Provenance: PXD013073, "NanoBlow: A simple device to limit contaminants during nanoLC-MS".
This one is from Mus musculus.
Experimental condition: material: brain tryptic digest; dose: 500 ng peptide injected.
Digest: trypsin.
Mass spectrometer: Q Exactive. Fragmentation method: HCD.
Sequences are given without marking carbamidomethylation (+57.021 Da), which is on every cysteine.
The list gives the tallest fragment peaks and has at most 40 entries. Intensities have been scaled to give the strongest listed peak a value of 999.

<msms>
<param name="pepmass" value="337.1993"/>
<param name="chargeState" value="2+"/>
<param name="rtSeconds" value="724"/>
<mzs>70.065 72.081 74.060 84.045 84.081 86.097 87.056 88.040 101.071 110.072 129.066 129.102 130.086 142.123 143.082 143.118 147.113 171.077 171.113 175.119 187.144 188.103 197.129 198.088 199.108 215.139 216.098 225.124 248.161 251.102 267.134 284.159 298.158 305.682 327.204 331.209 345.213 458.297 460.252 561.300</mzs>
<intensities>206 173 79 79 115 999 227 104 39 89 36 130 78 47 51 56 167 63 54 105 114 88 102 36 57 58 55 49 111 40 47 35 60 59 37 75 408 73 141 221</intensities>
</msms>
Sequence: ALGSPTK
Est. probability: 0.70
Close rivals: none
Measured neutral mass: 672.384 Da
Interpreted peaks: imm(P) = 70.065; imm(T) = 74.060; imm(K-NH3) = 84.081; imm(L/I) = 86.097; y1-H2O = 129.102; y1-NH3 = 130.086; LG-CO internal = 143.118; y1 = 147.113; LG internal = 171.113; PT internal = 199.108; y2 = 248.161; y3-H2O = 327.204; y3 = 345.213